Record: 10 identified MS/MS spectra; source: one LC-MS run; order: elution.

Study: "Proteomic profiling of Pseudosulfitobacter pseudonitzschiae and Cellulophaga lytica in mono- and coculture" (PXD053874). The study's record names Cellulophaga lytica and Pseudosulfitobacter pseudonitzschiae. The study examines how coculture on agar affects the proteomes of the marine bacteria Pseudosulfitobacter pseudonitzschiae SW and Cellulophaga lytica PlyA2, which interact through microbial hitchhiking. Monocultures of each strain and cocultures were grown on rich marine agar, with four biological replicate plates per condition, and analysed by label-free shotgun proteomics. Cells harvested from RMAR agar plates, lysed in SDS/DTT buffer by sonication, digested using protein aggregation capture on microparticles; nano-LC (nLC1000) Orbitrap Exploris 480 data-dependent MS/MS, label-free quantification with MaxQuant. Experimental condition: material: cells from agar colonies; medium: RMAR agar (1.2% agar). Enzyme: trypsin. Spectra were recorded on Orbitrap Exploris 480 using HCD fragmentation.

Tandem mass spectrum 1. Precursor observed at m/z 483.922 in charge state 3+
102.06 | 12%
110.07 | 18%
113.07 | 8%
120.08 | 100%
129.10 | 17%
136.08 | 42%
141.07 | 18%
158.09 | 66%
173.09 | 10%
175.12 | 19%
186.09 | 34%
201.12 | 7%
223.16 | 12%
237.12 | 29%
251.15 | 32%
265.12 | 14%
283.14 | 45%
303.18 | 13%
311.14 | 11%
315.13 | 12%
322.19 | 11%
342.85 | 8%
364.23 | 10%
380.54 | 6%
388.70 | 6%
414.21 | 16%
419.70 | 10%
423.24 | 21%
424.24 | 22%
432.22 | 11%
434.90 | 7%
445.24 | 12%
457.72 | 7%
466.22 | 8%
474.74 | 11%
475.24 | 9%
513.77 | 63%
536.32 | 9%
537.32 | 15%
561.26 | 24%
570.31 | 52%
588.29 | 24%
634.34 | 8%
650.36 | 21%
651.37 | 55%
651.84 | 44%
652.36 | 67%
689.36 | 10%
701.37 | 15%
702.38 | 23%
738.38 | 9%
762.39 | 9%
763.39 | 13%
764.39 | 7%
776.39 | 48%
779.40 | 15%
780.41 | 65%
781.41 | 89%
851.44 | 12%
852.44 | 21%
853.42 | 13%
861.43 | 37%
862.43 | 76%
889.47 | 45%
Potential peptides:
1. FYLHLSKEEQR (confident)
Elemental formula: C66H100N18O19
Backbone bonds with an ion: 10 of 10
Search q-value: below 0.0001
Residues whose order the peaks leave open: none
Assignments:
102.06 imm. E
110.07 imm. H
120.08 imm. F
136.08 imm. Y
158.09 y1-NH3+
175.12 y1+
201.12 internal LS
223.16 internal LH-CO
251.15 internal LH
283.14 a2+
303.18 y2+
311.14 b2+
342.85 y8+++
364.23 internal LHL
380.54 y9+++
388.70 y6++
414.21 y3-H2O+
432.22 y3+
434.90 y10+++
513.77 y8++
561.26 y4+
570.31 y9++
651.84 y10++
689.36 y5+
776.39 y6+
889.47 y7+
Further peaks fit a co-eluting peptide: NAENLTFR (2+), giving b2+ 186.09, b3+ 315.13, y2+ 322.19, y3+ 423.24, y4+ 536.32, y5+ 650.36, y6+ 779.40

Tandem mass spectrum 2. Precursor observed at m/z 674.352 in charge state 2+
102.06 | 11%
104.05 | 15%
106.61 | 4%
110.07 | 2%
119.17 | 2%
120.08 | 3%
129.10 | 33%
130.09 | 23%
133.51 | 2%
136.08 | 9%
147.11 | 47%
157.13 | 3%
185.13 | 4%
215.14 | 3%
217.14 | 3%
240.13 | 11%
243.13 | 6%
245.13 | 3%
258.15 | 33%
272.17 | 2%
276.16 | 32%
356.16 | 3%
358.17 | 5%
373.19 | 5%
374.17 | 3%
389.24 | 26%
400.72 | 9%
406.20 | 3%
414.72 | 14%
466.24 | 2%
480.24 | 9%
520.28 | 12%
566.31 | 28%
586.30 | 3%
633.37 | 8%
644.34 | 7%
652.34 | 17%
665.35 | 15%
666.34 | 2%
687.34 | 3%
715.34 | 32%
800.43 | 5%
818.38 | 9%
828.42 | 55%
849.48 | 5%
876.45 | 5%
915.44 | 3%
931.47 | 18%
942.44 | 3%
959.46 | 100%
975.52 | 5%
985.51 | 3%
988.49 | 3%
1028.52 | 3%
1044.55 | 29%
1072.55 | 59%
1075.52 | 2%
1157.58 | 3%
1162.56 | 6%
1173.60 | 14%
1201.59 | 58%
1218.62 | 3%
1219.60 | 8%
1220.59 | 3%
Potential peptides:
1. TDRVNELMLEK (confident)
Elemental formula: C56H98N16O20S
Backbone bonds with an ion: 9 of 10
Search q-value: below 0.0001
Residues whose order the peaks leave open: T1-D2
Assignments:
102.06 imm. E
104.05 imm. M
129.10 y1-H2O+
130.09 y1-NH3+
147.11 y1+
215.14 internal EL-CO
217.14 internal LM-CO
243.13 internal EL
245.13 internal LM
258.15 y2-H2O+
276.16 y2+
356.16 b3-NH3+
358.17 b6++
373.19 b3+
374.17 internal ELM
389.24 y3+
406.20 b7-NH3++
414.72 b7++
480.24 b8++
520.28 y4+
566.31 y9++
586.30 b5+
633.37 y5+
665.35 parent-H2O++
687.34 a6+
715.34 b6+
800.43 a7+
828.42 b7+
876.45 y7+
931.47 a8+
942.44 b8-NH3+
959.46 b8+
975.52 y8+
1044.55 a9+
1072.55 b9+
1173.60 a10+
1201.59 b10+

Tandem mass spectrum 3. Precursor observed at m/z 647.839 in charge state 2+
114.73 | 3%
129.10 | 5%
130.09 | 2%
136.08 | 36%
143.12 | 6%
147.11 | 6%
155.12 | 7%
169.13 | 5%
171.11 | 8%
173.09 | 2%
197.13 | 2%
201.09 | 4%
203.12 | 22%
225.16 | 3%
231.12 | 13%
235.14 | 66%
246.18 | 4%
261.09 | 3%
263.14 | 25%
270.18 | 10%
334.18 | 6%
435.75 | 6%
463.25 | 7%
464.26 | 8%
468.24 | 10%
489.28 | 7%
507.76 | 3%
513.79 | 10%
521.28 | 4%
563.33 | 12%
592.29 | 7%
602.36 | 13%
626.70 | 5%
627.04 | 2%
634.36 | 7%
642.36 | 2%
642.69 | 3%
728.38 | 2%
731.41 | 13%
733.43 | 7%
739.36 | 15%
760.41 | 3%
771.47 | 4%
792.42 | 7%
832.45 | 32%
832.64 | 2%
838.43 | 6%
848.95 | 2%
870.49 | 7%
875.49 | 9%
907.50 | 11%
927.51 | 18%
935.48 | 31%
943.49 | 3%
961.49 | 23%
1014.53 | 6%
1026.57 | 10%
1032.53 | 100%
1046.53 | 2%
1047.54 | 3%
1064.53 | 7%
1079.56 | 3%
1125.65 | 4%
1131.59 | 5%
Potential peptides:
1. YVAETEINLSR (confident)
Elemental formula: C56H91N15O20
Backbone bonds with an ion: 7 of 10
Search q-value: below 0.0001
Residues whose order the peaks leave open: N8-R11
Assignments:
136.08 imm. Y
143.12 internal VA-CO
171.11 internal VA
173.09 internal AE-CO
201.09 internal AE
235.14 a2+
263.14 b2+
334.18 b3+
489.28 y4+
507.76 y9-H2O++
602.36 y5+
731.41 y6+
832.45 y7+
943.49 y8-H2O+
961.49 y8+
1014.53 y9-H2O+
1032.53 y9+
1131.59 y10+
Further peaks fit a co-eluting peptide: VMEPVFESQTK (2+), giving y1+ 147.11, b2+ 231.12, y4+ 463.25, y5+ 592.29, y6+ 739.36, y7+ 838.43, y8+ 935.48, y9+ 1064.53

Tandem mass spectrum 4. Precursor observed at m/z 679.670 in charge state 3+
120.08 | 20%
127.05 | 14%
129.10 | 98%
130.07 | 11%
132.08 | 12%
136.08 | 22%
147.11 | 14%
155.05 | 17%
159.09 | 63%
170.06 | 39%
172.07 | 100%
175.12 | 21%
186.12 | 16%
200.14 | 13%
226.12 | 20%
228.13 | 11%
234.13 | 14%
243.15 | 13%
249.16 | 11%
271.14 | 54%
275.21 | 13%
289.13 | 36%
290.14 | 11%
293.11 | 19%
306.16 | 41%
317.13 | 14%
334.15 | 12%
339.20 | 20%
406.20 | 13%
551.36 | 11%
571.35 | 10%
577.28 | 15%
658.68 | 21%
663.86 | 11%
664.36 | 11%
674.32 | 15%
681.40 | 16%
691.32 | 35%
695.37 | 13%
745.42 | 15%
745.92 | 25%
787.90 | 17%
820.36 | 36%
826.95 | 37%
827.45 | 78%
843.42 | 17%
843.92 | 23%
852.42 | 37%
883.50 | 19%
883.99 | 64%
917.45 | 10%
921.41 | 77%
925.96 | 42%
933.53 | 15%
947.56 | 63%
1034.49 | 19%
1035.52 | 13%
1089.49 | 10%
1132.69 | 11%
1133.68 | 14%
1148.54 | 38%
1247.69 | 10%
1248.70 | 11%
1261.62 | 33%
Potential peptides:
1. WFENAKLNITENC[+71.0371]IDR (probable)
Assignments:
120.08 imm. F
159.09 imm. W
175.12 y1+
290.14 y2+
306.16 a2+
334.15 b2+
577.28 y4+
691.32 y5+
695.37 y11++
787.90 y13++
820.36 y6+
843.42 y14-H2O++
843.92 y14-NH3++
852.42 y14++
917.45 y15-NH3++
921.41 y7+
925.96 y15++
1034.49 y8+
1148.54 y9+
1261.62 y10+

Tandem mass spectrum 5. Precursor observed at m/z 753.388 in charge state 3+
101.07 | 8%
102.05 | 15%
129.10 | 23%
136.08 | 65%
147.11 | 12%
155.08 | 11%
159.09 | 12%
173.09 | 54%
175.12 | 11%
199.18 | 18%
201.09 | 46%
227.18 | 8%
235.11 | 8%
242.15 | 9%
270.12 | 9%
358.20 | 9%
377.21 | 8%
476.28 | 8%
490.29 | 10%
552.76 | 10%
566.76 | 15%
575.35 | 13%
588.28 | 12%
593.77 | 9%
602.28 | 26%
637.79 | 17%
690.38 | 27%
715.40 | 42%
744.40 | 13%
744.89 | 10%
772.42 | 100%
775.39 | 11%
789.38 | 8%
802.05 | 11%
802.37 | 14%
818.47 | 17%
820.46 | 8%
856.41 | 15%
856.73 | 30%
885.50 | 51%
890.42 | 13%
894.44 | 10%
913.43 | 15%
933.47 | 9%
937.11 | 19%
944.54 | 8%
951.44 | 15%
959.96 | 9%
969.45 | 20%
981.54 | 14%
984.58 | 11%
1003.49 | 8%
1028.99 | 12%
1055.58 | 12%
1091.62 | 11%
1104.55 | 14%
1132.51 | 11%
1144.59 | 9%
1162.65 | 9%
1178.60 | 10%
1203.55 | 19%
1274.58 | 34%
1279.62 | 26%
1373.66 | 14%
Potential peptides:
1. ENITMHSGVYAAVLGPQLETK (confident)
Elemental formula: C99H160N26O32S
Backbone bonds with an ion: 10 of 20
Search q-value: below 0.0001
Residues whose order the peaks leave open: E1-V9, P16-Q17, E19-T20
Assignments:
101.07 imm. Q
102.05 a1+
129.10 y1-H2O+
136.08 imm. Y
147.11 y1+
155.08 internal GP
235.11 internal YA
242.15 internal QL
358.20 y6++
377.21 y3+
490.29 y4+
566.76 b10++
593.77 b11-NH3++
602.28 b11++
637.79 b12++
715.40 y6+
772.42 y7+
885.50 y8+
951.44 b9-H2O+
969.45 b9+
984.58 y9+
1132.51 b10+
1203.55 b11+
1274.58 b12+
1373.66 b13+

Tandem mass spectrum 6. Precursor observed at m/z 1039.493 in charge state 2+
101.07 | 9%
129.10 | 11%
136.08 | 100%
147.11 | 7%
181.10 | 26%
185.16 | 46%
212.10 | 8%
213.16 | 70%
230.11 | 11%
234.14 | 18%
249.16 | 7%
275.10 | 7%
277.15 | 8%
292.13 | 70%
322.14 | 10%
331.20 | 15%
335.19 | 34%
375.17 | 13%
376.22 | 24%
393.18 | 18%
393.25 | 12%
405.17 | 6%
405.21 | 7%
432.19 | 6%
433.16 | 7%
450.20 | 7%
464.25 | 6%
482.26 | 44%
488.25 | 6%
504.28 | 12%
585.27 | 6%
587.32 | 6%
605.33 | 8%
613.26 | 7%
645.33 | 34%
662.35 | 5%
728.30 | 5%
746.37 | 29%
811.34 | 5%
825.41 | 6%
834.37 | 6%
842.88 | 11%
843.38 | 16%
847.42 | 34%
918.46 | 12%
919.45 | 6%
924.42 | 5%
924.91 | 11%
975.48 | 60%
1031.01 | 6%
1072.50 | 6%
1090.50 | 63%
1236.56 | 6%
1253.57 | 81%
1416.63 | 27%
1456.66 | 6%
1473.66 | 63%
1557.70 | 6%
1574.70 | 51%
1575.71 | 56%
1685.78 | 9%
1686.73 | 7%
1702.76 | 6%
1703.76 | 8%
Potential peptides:
1. VLYQTGYYDGATTYFTSK (confident)
Elemental formula: C97H136N20O31
Backbone bonds with an ion: 16 of 17
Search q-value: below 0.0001
Residues whose order the peaks leave open: V1-L2
Assignments:
101.07 imm. Q
129.10 y1-H2O+
136.08 imm. Y
147.11 y1+
185.16 a2+
212.10 internal QT-H2O
213.16 b2+
230.11 internal QT
234.14 y2+
249.16 internal LY-CO
277.15 internal LY
292.13 internal YQ
322.14 internal TGY
335.19 y3+
375.17 internal YQT-H2O
376.22 b3+
393.18 internal YQT
405.21 internal LYQ
450.20 internal YQTG
464.25 y4-H2O+
482.26 y4+
488.25 y9++
504.28 b4+
587.32 b5-H2O+
605.33 b5+
645.33 y5+
662.35 b6+
746.37 y6+
825.41 b7+
842.88 y15-H2O++
843.38 y15-H2O++ isotope
847.42 y7+
918.46 y8+
924.42 y16-H2O++
924.91 y16-NH3++
975.48 y9+
1072.50 y10-H2O+
1090.50 y10+
1253.57 y11+
1416.63 y12+
1473.66 y13+
1574.70 y14+
1575.71 y14+ isotope
1702.76 y15+
1703.76 y15+ isotope

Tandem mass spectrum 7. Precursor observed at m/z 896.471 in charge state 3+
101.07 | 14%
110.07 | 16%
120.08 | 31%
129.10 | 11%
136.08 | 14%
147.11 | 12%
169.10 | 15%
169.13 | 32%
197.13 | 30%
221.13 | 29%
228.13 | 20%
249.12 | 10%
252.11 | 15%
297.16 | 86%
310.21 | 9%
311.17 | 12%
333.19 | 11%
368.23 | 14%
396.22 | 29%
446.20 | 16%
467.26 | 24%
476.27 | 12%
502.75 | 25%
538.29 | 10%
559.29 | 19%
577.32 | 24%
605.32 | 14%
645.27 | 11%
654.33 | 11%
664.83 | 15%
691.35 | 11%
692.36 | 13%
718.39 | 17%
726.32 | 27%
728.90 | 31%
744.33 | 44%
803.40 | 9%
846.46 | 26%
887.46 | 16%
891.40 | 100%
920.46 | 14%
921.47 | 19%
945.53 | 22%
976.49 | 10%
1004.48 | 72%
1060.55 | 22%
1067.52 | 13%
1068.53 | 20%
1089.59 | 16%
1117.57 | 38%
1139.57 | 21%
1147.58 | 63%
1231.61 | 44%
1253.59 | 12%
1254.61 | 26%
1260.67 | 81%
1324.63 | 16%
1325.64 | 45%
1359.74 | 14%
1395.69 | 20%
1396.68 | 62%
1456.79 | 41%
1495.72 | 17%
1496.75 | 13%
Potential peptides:
1. NHYETVFILNPVLSDVQIEETVK (confident)
Elemental formula: C122H191N29O39
Backbone bonds with an ion: 17 of 22
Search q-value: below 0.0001
Residues whose order the peaks leave open: N1-H2, Y3-T5, E20-V22
Assignments:
101.07 imm. Q
110.07 imm. H
120.08 imm. F
129.10 y1-H2O+
136.08 imm. Y
147.11 y1+
169.13 internal PV-CO
197.13 internal PV
228.13 internal LN
252.11 b2+
310.21 internal PVL
311.17 internal NPV
446.20 b7++
476.27 y4+
502.75 b8++
559.29 b9++
605.32 y5+
645.27 b5+
664.83 b11++
718.39 y6+
726.32 b6-H2O+
728.90 y13++
744.33 b6+
846.46 y7+
891.40 b7+
921.47 b16++
945.53 y8+
976.49 b17-H2O++
1004.48 b8+
1060.55 y9+
1117.57 b9+
1147.58 y10+
1231.61 b10+
1260.67 y11+
1359.74 y12+
1456.79 y13+

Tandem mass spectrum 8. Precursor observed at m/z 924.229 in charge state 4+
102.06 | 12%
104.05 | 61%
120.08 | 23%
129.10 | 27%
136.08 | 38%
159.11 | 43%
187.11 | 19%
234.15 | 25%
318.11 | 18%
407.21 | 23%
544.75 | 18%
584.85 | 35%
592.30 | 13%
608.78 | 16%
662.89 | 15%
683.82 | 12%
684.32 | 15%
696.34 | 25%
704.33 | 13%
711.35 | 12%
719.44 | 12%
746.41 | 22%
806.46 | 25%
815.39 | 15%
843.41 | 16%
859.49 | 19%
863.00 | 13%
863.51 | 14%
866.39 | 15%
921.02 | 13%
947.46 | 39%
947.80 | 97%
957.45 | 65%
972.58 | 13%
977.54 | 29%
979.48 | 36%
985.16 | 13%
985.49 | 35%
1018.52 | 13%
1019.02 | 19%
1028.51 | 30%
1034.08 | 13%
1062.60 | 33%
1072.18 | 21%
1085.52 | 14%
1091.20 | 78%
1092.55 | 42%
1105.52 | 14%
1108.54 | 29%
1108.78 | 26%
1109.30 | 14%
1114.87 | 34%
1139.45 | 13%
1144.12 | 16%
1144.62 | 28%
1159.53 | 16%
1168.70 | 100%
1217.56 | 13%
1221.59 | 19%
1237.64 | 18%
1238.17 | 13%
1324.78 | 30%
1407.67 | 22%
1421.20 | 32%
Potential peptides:
1. KMFPC[+71.0371]STLLEGEYGLNDLC[+71.0371]IGVPVILGKDGIEK (probable)
Assignments:
102.06 imm. E
104.05 imm. M
120.08 imm. F
129.10 y1-H2O+
136.08 imm. Y
407.21 b3+
584.85 y11++
662.89 y13++
704.33 b12++
719.44 y14++
746.41 y7+
806.46 y15++
859.49 y8+
863.00 y16++
866.39 b7+
972.58 y9+
977.54 y18++
979.48 b8+
1034.08 y19++
1062.60 y20++
1092.55 b9+
1144.12 y21++
1144.62 y21++ isotope
1168.70 y11+
1221.59 b10+
1324.78 y13+
1407.67 b12+

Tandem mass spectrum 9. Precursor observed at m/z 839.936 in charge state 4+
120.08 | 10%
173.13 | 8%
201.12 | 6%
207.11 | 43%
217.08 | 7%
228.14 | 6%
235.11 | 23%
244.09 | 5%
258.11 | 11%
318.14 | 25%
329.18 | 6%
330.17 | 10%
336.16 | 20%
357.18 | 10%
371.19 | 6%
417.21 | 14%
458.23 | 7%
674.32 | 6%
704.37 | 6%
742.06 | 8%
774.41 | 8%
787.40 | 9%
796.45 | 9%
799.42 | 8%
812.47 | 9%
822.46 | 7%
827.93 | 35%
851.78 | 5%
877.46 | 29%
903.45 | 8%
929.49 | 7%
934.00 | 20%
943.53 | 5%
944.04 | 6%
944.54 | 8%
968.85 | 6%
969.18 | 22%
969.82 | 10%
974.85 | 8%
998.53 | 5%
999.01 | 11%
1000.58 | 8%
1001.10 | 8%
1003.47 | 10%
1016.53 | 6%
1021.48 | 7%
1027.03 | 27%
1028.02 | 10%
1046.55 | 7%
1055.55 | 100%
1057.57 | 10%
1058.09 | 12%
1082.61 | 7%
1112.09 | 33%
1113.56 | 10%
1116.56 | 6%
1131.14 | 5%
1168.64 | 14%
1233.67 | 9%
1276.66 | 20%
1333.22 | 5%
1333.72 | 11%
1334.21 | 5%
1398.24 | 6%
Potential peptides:
1. SFTVQEISELLGGELVGNTTHKIEGAEQIEK (confident)
Elemental formula: C146H238N38O52
Backbone bonds with an ion: 17 of 30
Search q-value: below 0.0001
Residues whose order the peaks leave open: S1-F2, Q5-E6, S8-E9, N18-K22, G25-K31
Assignments:
120.08 imm. F
173.13 internal TV-CO
201.12 internal TV
207.11 a2+
217.08 internal SE
228.14 internal VQ
235.11 b2+
244.09 internal GGE
258.11 internal QE
318.14 b3-H2O+
329.18 internal TVQ
330.17 internal EIS
336.16 b3+
357.18 internal VQE
371.19 internal QEI
417.21 b4-H2O+
458.23 internal TVQE
674.32 b6-H2O+
774.41 y7+
787.40 b7-H2O+
799.42 y14++
827.93 y15++
877.46 y16++
903.45 y8+
934.00 y17++
974.85 y27+++
998.53 y18++
1003.47 b9-H2O+
1016.53 y9+
1021.48 b9+
1027.03 y19++
1046.55 y20-H2O++
1055.55 y20++
1112.09 y21++
1116.56 b10-H2O+
1168.64 y22++
1276.66 y24++
1333.22 y25++
1333.72 y25++ isotope

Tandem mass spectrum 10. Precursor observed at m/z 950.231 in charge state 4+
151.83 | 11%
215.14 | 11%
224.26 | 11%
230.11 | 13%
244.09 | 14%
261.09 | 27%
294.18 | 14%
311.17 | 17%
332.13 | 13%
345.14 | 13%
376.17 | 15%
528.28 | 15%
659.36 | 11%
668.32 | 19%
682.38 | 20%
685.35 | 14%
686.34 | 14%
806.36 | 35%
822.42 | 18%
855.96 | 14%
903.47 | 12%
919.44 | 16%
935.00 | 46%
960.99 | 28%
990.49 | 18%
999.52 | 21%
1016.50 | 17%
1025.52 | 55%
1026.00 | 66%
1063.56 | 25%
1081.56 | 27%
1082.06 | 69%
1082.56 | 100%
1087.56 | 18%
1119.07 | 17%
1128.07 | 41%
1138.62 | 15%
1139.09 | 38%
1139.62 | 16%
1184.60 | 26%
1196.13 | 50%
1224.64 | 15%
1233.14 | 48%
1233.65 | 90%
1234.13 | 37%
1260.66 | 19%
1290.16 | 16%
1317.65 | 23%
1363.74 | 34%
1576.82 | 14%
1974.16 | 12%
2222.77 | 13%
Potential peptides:
1. MEAPFMVLATQNPIEQEGTYALPEAQLDRFLFK (probable)
Elemental formula: C173H265N41O51S2
Backbone bonds with an ion: 15 of 32
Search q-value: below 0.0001
Residues whose order the peaks leave open: M1-E2, P4-V7, T10-Q11, G18-T19, Y20-L22, P23-L31, F32-K33
Assignments:
261.09 b2+
294.18 y2+
332.13 b3+
376.17 internal PFM
659.36 internal PFMVLA
682.38 y11++
806.36 b7+
822.42 y21+++
855.96 y14++
919.44 b8+
935.00 y16++
990.49 b9+
999.52 y17++
1063.56 y18++
1119.07 y19-H2O++
1128.07 y19++
1184.60 y20++
1224.64 y21-NH3++
1233.14 y21++
1233.65 y21++ isotope
1290.16 y22++
1363.74 y11+